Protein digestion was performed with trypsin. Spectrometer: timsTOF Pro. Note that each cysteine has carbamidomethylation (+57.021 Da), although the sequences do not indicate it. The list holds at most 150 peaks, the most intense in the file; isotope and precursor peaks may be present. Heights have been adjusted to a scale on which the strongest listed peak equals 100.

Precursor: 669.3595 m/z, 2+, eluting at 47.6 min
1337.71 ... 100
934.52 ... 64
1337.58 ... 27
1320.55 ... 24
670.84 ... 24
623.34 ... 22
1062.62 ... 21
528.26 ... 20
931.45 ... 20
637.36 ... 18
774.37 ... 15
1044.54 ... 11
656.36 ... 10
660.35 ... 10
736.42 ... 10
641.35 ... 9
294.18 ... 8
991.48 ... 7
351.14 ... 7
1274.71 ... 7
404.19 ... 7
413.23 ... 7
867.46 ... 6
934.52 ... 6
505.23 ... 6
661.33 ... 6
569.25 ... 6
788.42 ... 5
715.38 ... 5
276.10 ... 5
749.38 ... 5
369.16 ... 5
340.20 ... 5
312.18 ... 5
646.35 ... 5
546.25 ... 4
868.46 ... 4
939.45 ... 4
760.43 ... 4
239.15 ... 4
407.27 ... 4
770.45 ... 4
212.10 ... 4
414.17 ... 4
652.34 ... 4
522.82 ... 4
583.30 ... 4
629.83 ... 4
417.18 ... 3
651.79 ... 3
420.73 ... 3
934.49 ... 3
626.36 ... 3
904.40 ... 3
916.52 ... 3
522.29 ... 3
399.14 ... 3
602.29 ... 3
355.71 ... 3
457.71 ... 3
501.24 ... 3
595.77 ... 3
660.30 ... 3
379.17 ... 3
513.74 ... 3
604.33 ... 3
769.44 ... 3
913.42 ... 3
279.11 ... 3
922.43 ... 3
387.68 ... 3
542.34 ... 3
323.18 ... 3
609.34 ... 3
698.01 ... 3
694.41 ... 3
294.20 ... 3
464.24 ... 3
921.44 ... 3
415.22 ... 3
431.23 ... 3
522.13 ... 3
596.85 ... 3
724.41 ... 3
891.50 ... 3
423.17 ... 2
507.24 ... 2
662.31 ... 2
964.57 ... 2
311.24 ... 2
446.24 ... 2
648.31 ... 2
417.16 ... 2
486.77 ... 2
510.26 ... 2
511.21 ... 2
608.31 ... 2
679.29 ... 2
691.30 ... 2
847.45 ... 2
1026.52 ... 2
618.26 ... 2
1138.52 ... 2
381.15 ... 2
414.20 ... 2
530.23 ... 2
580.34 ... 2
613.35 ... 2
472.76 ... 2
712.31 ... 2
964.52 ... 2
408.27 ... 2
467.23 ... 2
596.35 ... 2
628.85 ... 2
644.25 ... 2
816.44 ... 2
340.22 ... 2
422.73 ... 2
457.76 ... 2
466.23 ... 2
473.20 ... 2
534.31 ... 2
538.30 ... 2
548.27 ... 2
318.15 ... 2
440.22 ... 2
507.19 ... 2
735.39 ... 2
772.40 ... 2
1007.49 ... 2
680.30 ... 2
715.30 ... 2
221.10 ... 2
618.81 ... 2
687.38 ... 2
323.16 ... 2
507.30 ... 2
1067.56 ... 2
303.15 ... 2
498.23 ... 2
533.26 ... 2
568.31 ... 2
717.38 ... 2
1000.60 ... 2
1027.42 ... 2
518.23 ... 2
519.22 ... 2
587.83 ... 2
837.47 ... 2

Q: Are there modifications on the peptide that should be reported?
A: Yes, as follows: oxidation on M1.

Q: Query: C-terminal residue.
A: The residue is lysine (K).

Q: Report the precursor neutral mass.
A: First m/z − 1.00728, then × 2: 1336.704 Da.

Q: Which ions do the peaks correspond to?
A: 294.18 y2; 407.27 y3; 522.29 y4; 623.34 y5; 312.18 y5^2+; 736.42 y6; 837.47 y7; 934.52 y8; 1062.62 y9; 276.10 b2; 404.19 b3; 501.24 b4; 602.29 b5; 715.38 b6; 816.44 b7; 931.45 b8; 466.23 b8^2+; 1044.54 b9; 916.52 y8-H2O; 340.20 b3-CH4SO; 867.46 b8-CH4SO; 457.71 b8-NH3^2+; 1026.52 b9-H2O; 687.38 a6; 637.36 prec-CH4SO^2+; 660.35 prec-H2O^2+; 1337.71 prec; 528.26 internal PTLTD; 641.35 internal PTLTDI; 408.27 y3 isotope; 868.46 b8-CH4SO isotope

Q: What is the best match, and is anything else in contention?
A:
#1 M[+15.9949]QKPTLTDIFK | 0.99

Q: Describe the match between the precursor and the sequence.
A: Computed m/z 669.3603, giving -1.2 ppm error.

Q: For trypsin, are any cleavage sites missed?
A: No missed sites.

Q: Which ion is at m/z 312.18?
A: The peak at m/z 312.18 comes from y5^2+, that is, the last 5 residues (TDIFK), charge 2+.

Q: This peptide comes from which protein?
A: C3/C5 convertase (LOC109052954, A0A8C2I493, Cyprinus carpio), residues 315 to 325 (not unique: other genes encoding it, 11).